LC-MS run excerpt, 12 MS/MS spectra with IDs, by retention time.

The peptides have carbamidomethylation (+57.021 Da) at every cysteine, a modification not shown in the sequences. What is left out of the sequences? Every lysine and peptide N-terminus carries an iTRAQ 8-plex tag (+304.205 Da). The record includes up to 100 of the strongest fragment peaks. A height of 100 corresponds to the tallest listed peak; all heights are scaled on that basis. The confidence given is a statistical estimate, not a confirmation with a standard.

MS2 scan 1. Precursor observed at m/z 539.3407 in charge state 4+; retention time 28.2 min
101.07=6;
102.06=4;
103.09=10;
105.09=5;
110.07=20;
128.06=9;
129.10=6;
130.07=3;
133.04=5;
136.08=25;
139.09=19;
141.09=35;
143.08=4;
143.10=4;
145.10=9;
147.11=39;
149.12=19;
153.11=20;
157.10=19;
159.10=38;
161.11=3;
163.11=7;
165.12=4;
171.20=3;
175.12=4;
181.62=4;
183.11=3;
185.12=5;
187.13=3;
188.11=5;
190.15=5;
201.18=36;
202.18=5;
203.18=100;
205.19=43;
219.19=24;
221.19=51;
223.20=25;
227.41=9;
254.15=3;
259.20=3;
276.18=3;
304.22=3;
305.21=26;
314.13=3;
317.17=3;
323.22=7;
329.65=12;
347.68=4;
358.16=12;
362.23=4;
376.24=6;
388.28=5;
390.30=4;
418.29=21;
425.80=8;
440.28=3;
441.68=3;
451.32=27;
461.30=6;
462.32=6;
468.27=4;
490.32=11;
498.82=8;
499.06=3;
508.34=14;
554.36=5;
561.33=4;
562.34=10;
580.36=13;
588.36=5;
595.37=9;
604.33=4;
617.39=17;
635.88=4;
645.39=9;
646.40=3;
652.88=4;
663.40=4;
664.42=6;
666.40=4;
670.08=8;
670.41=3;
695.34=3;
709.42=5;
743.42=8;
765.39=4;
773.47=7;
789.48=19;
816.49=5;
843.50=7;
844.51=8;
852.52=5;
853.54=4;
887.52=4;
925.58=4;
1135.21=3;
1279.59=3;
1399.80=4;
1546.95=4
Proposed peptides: {"LKEKYEK": "highly likely, 90%"}
Mass error: -7.3 ppm
Bonds covered: 6 of 6
Precursor neutral mass: 2153.334 Da
Annotation: {"102.06": "immonium E", "136.08": "immonium Y", "305.21": "intact tag", "390.30": "a1", "418.29": "b1", "425.80": "b2++", "451.32": "y1", "490.32": "b3++", "580.36": "y2", "588.36": "y4++", "652.88": "y5++", "743.42": "y3", "852.52": "b6++"}

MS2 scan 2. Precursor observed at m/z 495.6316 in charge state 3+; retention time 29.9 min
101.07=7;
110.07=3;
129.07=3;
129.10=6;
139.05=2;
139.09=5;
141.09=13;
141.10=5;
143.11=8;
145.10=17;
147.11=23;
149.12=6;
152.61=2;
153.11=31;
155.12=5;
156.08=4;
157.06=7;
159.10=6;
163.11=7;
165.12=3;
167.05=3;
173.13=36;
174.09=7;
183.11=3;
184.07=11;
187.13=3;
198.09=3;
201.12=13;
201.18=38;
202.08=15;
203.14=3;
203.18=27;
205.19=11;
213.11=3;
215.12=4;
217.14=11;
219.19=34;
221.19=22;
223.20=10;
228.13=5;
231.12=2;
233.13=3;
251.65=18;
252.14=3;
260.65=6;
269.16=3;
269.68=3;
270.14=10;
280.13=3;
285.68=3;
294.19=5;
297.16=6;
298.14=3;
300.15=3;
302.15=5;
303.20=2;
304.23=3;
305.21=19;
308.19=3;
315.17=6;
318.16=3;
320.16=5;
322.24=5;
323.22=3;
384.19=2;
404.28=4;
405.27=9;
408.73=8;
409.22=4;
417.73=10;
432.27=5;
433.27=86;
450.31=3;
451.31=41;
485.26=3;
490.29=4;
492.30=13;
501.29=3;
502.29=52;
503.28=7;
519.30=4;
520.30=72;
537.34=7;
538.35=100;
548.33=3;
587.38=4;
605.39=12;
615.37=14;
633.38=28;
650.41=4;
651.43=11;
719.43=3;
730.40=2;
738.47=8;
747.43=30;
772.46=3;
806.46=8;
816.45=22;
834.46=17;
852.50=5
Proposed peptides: {"QSLNSLSK": "almost certain, 99%"}
Mass error: -6.0 ppm
Bonds covered: 7 of 7
Species: Capra hircus
Precursor neutral mass: 1483.873 Da
Annotation: {"101.07": "immonium Q", "173.13": "internal SL-CO", "174.09": "internal NS-CO", "183.11": "internal SL-H2O", "184.07": "internal NS-H2O", "201.12": "internal SL", "202.08": "internal NS", "228.13": "internal LN", "269.68": "y2++", "297.16": "internal SLN-H2O", "305.21": "intact tag", "315.17": "internal SLN", "405.27": "a1", "433.27": "b1", "451.31": "y1", "492.30": "a2", "502.29": "b2-H2O", "503.28": "b2-NH3", "520.30": "b2", "538.35": "y2", "605.39": "a3", "615.37": "b3-H2O", "633.38": "b3", "651.43": "y3", "719.43": "a4", "730.40": "b4-NH3", "738.47": "y4", "747.43": "b4", "806.46": "a5", "816.45": "b5-H2O", "834.46": "b5", "852.50": "y5"}

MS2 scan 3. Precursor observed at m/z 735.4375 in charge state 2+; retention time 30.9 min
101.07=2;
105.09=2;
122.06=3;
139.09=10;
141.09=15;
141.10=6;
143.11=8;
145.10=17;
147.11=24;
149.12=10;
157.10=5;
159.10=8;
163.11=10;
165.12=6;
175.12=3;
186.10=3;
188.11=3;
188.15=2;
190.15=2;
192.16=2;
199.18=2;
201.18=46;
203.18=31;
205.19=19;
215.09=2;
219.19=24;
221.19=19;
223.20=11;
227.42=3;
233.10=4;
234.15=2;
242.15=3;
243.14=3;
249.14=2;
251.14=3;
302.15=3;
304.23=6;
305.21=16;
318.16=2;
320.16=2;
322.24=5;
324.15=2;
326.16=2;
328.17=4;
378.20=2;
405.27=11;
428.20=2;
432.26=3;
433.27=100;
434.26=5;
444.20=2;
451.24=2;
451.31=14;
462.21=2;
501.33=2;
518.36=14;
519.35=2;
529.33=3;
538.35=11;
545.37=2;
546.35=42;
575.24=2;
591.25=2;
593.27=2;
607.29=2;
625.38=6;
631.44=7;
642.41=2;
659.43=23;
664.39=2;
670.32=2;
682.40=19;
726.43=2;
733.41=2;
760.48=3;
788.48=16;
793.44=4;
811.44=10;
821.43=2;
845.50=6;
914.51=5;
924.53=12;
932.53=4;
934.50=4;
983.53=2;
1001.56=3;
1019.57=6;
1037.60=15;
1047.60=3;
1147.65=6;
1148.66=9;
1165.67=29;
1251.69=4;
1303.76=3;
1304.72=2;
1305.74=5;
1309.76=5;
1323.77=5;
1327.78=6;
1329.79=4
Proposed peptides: {"QLLEGSSK": "almost certain, 99%"}
Mass error: -7.2 ppm
Bonds covered: 7 of 7
Species: Capra hircus
Precursor neutral mass: 1468.860 Da
Annotation: {"101.07": "immonium Q", "305.21": "intact tag", "405.27": "a1", "433.27": "b1", "451.31": "y1", "518.36": "a2", "529.33": "b2-NH3", "538.35": "y2", "546.35": "b2", "625.38": "y3", "631.44": "a3", "642.41": "b3-NH3", "659.43": "b3", "664.39": "y4-H2O", "682.40": "y4", "726.43": "precursor-H2O++", "760.48": "a4", "788.48": "b4", "793.44": "y5-H2O", "811.44": "y5", "845.50": "b5", "914.51": "b6-H2O", "924.53": "y6", "932.53": "b6", "1001.56": "b7-H2O", "1019.57": "b7", "1037.60": "y7"}

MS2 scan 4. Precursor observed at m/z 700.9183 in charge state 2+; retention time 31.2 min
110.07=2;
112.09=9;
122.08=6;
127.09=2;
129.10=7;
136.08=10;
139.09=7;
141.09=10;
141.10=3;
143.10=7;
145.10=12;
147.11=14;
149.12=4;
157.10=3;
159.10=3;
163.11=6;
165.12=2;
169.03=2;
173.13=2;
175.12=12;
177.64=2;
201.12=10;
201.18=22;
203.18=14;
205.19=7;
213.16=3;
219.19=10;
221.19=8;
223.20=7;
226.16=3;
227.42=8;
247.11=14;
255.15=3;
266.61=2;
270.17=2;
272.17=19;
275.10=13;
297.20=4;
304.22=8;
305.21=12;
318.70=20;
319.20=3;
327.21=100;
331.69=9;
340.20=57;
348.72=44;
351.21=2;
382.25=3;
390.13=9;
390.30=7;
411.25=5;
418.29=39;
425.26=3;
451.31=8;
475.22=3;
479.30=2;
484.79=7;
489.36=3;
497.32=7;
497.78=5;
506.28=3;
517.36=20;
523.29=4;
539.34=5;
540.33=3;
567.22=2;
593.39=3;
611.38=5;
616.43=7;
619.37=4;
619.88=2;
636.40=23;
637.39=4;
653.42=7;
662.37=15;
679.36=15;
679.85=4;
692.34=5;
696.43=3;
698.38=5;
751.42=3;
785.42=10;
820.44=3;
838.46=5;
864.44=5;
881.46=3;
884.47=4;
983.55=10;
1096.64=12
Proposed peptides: {"IVVSSCK": "highly likely, 90%"}
Mass error: -7.0 ppm
Bonds covered: 5 of 6
Precursor neutral mass: 1399.822 Da
Annotation: {"305.21": "intact tag", "390.30": "a1", "418.29": "b1", "451.31": "y1", "489.36": "a2", "517.36": "b2", "616.43": "b3", "698.38": "y3", "884.47": "y5", "983.55": "y6"}

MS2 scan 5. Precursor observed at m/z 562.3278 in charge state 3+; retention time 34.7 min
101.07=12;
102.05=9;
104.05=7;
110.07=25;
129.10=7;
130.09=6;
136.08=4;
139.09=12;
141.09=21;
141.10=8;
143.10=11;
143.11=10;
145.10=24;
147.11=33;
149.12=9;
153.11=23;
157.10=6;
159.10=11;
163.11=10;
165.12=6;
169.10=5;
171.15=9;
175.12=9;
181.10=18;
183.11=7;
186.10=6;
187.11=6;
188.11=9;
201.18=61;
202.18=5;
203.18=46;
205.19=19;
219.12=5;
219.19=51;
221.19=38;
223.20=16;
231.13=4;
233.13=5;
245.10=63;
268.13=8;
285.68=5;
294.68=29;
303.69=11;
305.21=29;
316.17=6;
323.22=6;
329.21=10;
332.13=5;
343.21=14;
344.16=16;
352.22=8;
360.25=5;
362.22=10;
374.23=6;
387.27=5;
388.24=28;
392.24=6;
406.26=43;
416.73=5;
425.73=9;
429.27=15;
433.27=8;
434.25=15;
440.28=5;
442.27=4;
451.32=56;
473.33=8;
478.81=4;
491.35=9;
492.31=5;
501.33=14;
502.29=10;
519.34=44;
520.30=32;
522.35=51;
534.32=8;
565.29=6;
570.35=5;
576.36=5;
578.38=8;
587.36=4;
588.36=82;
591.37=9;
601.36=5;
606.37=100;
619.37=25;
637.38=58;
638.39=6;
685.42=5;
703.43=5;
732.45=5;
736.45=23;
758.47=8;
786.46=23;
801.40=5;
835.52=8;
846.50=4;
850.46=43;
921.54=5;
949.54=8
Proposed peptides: {"TISPM(ox)VVDAK": "almost certain, 99%"}
Mass error: -4.4 ppm
Bonds covered: 9 of 9
Precursor neutral mass: 1683.962 Da
Annotation: {"104.05": "immonium M", "305.21": "intact tag", "332.13": "internal SPM(ox)", "344.16": "internal PM(ox)V", "406.26": "b1", "451.32": "y1", "491.35": "a2", "501.33": "b2-H2O", "519.34": "b2", "522.35": "y2", "578.38": "a3", "588.36": "b3-H2O", "606.37": "b3", "619.37": "y3-H2O", "637.38": "y3", "685.42": "b4-H2O", "703.43": "b4", "736.45": "y4", "786.46": "b5-CH4SO", "835.52": "y5", "850.46": "b5"}

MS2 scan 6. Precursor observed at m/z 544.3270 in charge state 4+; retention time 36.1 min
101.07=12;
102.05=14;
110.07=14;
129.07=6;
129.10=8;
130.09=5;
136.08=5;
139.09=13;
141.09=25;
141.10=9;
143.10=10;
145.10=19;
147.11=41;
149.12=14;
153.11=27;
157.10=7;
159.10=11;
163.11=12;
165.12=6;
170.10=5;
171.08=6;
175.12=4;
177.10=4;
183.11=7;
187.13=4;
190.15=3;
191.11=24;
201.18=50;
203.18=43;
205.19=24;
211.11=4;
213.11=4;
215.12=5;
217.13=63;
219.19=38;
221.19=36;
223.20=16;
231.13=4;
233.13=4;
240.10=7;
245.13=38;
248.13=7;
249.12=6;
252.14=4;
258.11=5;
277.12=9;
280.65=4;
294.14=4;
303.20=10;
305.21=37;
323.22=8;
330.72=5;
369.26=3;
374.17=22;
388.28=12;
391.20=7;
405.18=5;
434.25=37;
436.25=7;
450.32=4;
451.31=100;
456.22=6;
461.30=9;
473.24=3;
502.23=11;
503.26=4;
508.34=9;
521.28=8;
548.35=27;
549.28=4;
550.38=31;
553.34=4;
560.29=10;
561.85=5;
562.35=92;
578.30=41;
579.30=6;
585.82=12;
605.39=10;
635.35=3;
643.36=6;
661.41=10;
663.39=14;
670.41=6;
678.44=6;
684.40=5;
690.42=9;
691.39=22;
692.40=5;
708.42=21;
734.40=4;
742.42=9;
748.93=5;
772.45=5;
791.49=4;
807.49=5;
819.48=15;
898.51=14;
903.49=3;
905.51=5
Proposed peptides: {"ESGLKPFEQVK": "almost certain, 99%"}
Mass error: -3.9 ppm
Bonds covered: 9 of 10
Precursor neutral mass: 2173.279 Da
Annotation: {"101.07": "immonium Q", "102.05": "immonium E", "305.21": "intact tag", "374.17": "internal PFE", "405.18": "internal FEQ", "434.25": "b1", "451.31": "y1", "502.23": "internal PFEQ", "521.28": "b2", "550.38": "y2", "553.34": "b5-H2O++", "560.29": "b3-H2O", "562.35": "b5++", "578.30": "b3", "661.41": "y3-NH3", "663.39": "a4", "678.44": "y3", "684.40": "b7++", "691.39": "b4", "748.93": "b8++", "807.49": "y4"}

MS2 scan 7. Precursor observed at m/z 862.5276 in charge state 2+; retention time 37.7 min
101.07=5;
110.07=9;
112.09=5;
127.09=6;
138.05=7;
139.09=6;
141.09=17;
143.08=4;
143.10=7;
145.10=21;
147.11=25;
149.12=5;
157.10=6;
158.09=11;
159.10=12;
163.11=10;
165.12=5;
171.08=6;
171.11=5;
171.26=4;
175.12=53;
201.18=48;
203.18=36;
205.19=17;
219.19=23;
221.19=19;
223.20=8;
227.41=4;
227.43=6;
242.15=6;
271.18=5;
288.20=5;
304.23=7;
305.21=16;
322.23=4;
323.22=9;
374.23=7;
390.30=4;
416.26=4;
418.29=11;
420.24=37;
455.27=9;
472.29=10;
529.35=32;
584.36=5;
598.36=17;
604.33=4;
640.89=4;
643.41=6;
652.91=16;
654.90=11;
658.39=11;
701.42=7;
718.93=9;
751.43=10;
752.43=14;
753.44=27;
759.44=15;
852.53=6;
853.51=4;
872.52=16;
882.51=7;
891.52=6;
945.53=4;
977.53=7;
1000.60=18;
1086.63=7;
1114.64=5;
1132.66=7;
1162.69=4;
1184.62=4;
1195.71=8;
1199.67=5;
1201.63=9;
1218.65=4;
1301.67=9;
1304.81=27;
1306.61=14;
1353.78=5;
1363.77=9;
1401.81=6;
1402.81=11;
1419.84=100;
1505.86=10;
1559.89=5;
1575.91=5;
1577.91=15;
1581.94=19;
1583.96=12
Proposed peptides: {"DKLTELQLR": "almost certain, 99%"}
Mass error: -2.7 ppm
Bonds covered: 8 of 8
Precursor neutral mass: 1723.041 Da
Annotation: {"101.07": "immonium Q", "112.09": "immonium R-NH3", "158.09": "y1-NH3", "175.12": "y1", "271.18": "y2-NH3", "288.20": "y2", "305.21": "intact tag", "416.26": "y3", "420.24": "b1", "529.35": "y4", "598.36": "b5++", "652.91": "y8++", "654.90": "b6++", "658.39": "y5", "718.93": "b7++", "759.44": "y6", "852.53": "b2", "872.52": "y7", "1195.71": "b5", "1304.81": "y8", "1419.84": "b7-NH3"}

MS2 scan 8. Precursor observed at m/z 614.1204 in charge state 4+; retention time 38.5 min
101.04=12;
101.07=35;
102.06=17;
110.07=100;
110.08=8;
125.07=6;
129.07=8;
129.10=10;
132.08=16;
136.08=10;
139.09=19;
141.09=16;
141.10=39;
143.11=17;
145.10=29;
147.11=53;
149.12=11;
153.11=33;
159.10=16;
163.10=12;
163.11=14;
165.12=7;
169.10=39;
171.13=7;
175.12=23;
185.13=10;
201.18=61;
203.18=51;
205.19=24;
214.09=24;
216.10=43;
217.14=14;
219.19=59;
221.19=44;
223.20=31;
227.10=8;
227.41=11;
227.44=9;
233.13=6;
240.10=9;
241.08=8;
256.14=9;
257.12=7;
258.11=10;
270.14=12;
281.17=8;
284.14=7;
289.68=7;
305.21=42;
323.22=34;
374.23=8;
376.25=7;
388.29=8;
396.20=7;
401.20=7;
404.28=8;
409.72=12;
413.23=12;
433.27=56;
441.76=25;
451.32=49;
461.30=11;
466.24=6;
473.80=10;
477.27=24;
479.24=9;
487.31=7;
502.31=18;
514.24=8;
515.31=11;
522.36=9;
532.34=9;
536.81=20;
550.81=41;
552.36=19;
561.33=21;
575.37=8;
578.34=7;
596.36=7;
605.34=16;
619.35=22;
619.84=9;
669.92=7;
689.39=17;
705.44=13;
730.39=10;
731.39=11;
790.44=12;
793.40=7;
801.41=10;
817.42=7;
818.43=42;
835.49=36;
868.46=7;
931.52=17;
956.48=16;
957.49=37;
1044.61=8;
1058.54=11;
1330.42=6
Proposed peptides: {"QQQEILAAKPWTK": "almost certain, 99%"}
Mass error: -1.8 ppm
Bonds covered: 10 of 12
Precursor neutral mass: 2452.452 Da
Annotation: {"101.07": "immonium Q", "102.06": "immonium E", "433.27": "b1", "451.32": "y1", "552.36": "y2", "561.33": "b2", "669.92": "y6++", "689.39": "b3", "705.44": "y7++", "790.44": "a4", "818.43": "b4", "835.49": "y4", "931.52": "b5"}

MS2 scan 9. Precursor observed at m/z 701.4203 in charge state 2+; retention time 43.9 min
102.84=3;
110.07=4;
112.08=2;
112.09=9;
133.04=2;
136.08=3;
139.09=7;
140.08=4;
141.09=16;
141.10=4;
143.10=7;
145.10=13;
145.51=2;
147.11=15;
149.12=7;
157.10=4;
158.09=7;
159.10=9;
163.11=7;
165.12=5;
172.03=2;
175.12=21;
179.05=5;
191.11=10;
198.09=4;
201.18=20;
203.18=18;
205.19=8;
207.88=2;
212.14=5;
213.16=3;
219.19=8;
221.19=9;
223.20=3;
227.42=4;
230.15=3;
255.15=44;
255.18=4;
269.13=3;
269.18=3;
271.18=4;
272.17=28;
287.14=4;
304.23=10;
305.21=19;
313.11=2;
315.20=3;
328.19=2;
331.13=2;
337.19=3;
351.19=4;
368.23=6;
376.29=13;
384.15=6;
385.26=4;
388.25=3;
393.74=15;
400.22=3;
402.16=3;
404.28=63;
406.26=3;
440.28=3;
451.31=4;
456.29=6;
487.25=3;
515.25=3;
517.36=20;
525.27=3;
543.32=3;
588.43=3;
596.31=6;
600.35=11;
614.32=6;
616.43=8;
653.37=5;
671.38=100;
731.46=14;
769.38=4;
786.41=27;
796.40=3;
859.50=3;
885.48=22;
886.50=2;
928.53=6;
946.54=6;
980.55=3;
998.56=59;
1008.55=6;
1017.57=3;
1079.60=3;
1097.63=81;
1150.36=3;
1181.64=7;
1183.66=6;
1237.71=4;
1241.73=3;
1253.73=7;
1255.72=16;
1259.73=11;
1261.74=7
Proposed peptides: {"VLVDAGSALPR": "almost certain, 99%"}
Mass error: -2.4 ppm
Bonds covered: 10 of 10
Species: Capra hircus
Precursor neutral mass: 1400.826 Da
Annotation: {"112.09": "immonium R-NH3", "158.09": "y1-NH3", "175.12": "y1", "213.16": "internal LV", "255.15": "y2-NH3", "272.17": "y2", "287.14": "internal AGSA", "305.21": "intact tag", "328.19": "internal LVD", "331.13": "internal DAGS", "368.23": "y3-NH3", "376.29": "a1", "385.26": "y3", "404.28": "b1", "456.29": "y4", "517.36": "b2", "543.32": "y5", "588.43": "a3", "600.35": "y6", "616.43": "b3", "653.37": "y7-H2O", "671.38": "y7", "731.46": "b4", "769.38": "y8-NH3", "786.41": "y8", "885.48": "y9", "928.53": "b7-H2O", "946.54": "b7", "980.55": "y10-H2O", "998.56": "y10", "1017.57": "b8"}

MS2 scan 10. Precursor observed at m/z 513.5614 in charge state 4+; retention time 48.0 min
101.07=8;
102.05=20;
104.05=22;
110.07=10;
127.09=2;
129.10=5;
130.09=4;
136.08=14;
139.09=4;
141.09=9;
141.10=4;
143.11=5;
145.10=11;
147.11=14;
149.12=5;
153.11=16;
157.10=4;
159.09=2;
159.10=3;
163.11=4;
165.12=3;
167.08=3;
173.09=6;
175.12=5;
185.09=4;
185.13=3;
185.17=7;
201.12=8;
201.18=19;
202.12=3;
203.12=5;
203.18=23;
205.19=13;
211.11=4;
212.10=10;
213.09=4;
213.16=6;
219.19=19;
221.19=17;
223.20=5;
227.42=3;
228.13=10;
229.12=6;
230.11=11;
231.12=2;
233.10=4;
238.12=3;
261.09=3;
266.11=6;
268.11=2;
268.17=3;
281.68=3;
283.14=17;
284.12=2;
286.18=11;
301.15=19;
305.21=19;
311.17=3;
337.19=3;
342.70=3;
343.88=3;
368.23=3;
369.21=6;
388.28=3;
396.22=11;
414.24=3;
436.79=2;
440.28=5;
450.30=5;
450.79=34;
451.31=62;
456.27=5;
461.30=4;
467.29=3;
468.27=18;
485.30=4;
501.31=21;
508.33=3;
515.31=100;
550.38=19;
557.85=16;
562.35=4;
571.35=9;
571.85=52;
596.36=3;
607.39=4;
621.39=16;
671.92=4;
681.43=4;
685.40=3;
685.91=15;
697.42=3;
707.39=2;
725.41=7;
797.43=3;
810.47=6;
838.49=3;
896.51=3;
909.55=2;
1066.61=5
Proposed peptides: {"YKELVEMVK": "almost certain, 99%"}
Mass error: -4.9 ppm
Bonds covered: 8 of 8
Species: Capra hircus
Precursor neutral mass: 2050.216 Da
Annotation: {"102.05": "immonium E", "104.05": "immonium M", "136.08": "immonium Y", "305.21": "intact tag", "440.28": "a1", "450.79": "b2++", "451.31": "y1", "468.27": "b1", "515.31": "b3++", "550.38": "y2", "571.85": "b4++", "621.39": "b5++", "681.43": "y3", "685.91": "b6++", "810.47": "y4"}

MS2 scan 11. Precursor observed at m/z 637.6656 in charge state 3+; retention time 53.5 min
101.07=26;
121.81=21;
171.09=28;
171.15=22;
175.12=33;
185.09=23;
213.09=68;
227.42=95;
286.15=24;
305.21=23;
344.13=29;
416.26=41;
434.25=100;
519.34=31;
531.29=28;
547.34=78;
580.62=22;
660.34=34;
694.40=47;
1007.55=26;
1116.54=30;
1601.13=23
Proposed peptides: {"ELFTPDMIEDIQR": "almost certain, 99%"}
Mass error: -0.7 ppm
Bonds covered: 9 of 12
Precursor neutral mass: 1909.975 Da
Annotation: {"101.07": "immonium Q", "175.12": "y1", "185.09": "internal PD-CO", "213.09": "internal PD", "286.15": "y2-NH3", "305.21": "intact tag", "344.13": "internal PDM", "416.26": "y3", "434.25": "b1", "519.34": "a2", "531.29": "y4", "547.34": "b2", "660.34": "y5", "694.40": "b3", "1007.55": "b6", "1116.54": "y9"}

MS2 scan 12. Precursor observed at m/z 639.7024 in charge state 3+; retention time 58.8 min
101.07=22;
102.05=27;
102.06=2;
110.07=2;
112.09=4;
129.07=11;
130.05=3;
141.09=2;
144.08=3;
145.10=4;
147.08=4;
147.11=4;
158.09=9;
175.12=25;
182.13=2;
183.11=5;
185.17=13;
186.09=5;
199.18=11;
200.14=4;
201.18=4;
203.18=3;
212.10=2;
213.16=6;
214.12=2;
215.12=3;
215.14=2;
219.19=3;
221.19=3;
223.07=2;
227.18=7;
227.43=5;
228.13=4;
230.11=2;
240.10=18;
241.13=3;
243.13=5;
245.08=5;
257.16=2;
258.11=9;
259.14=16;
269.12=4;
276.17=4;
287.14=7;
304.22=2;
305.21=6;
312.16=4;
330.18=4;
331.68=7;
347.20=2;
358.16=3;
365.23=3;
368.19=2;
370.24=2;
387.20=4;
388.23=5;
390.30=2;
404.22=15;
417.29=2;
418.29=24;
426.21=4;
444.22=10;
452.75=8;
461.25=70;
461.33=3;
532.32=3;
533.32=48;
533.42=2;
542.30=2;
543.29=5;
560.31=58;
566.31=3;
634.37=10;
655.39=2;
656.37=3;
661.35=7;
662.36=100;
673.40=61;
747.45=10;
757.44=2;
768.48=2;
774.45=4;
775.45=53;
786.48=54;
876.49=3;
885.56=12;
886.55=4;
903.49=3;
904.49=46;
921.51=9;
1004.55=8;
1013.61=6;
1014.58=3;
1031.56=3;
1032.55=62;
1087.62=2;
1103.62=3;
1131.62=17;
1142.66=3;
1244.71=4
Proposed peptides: {"LDEIEQVILVGGATR": "almost certain, 99%"}
Mass error: -1.7 ppm
Bonds covered: 14 of 14
Precursor neutral mass: 1916.085 Da
Annotation: {"101.07": "immonium Q", "102.05": "immonium E", "112.09": "immonium R-NH3", "129.07": "internal GA", "158.09": "y1-NH3", "175.12": "y1", "185.17": "internal VI-CO", "186.09": "internal GGA", "199.18": "internal IL-CO", "200.14": "internal QV-CO", "212.10": "internal GAT-H2O", "213.16": "internal VI", "214.12": "internal VGG", "215.14": "internal EI-CO", "227.18": "internal IL", "228.13": "internal QV", "230.11": "internal GAT", "240.10": "internal EQ-H2O", "243.13": "internal EI", "245.08": "internal DE", "258.11": "internal EQ", "259.14": "y2-NH3", "276.17": "y2", "287.14": "internal GGAT", "330.18": "y3-NH3", "347.20": "y3", "358.16": "internal DEI", "387.20": "y4-NH3", "390.30": "a1", "404.22": "y4", "418.29": "b1", "444.22": "y5-NH3", "461.25": "y5", "533.32": "b2", "542.30": "y6-H2O", "543.29": "y6-NH3", "560.31": "y6", "634.37": "a3", "655.39": "y7-H2O", "656.37": "y7-NH3", "662.36": "b3", "673.40": "y7", "747.45": "a4", "757.44": "b4-H2O", "768.48": "y8-H2O", "775.45": "b4", "786.48": "y8", "876.49": "a5", "885.56": "y9", "904.49": "b5", "1004.55": "a6", "1013.61": "y10", "1032.55": "b6", "1103.62": "a7", "1131.62": "b7", "1142.66": "y11", "1244.71": "b8"}

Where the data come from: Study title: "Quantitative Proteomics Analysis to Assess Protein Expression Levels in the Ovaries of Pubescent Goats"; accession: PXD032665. Sample organism: Capra hircus. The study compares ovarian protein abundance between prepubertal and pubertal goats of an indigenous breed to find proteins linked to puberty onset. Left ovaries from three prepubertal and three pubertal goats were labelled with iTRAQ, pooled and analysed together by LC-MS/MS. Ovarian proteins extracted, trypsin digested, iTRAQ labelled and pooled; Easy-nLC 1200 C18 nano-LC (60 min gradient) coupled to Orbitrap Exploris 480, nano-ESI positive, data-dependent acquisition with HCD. Sample details: strain: Anhui white goat; material: ovary; itraq mix: prepubertal and pubertal ovaries. Protein cleavage by trypsin.